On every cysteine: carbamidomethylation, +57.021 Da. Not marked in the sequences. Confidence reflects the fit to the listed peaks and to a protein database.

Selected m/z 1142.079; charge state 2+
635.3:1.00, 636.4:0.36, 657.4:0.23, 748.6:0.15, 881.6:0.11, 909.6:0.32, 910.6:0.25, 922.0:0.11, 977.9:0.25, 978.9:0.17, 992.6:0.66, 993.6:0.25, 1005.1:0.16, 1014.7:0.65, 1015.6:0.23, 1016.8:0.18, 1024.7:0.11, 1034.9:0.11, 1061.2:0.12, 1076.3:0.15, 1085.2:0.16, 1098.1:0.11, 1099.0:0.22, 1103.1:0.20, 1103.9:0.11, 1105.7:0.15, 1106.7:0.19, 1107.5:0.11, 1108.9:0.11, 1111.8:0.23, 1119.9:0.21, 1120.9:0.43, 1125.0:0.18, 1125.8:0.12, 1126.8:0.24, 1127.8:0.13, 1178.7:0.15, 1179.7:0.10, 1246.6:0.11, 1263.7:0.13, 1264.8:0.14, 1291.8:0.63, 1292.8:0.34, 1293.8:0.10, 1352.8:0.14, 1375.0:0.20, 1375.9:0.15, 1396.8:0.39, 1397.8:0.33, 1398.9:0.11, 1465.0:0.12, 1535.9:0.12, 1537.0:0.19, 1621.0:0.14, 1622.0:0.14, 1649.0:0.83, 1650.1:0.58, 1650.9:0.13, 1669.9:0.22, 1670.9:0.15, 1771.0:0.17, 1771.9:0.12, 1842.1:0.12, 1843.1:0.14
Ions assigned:
y5 635.3
y6 +L 748.6
y8 +PF 992.6
y9 +L 1105.7
y12 +PTA 1375.0
y15 +GSE(+21.98) 1669.9
y16 +T 1771.0
y17 +A 1842.1
y19(2+) +II 1034.9
y20(2+) +T 1085.2
b9 909.6
b12 +PTA 1178.7
b13 +L 1291.8
b15 +PF 1535.9
b16 +L 1649.0
a9 881.6
a13 1263.7
a16 1621.0
y5 M+1 636.4
y8 M+1 993.6
b12 M+1 1179.7
b13 M+1 1292.8
y12 M+1 1375.9
b16 M+1 1650.1
y15 M+1 1670.9
y16 M+1 1771.9
y17 M+1 1843.1
Rank 1: NTIIATGSEPTALPFLPFDEK with a sodium ion in place of a proton (+21.982 Da); the site is not settled - 90%
Taxon: Trypanosoma brucei | Precursor neutral mass: 2282.143 Da

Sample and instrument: Organism: Trypanosoma brucei brucei TREU927. Proteolysis was carried out with trypsin. The mass spectrometer used for acquisition was LTQ Orbitrap Elite. Fragments were measured at unit resolution, so match them within 0.5 m/z.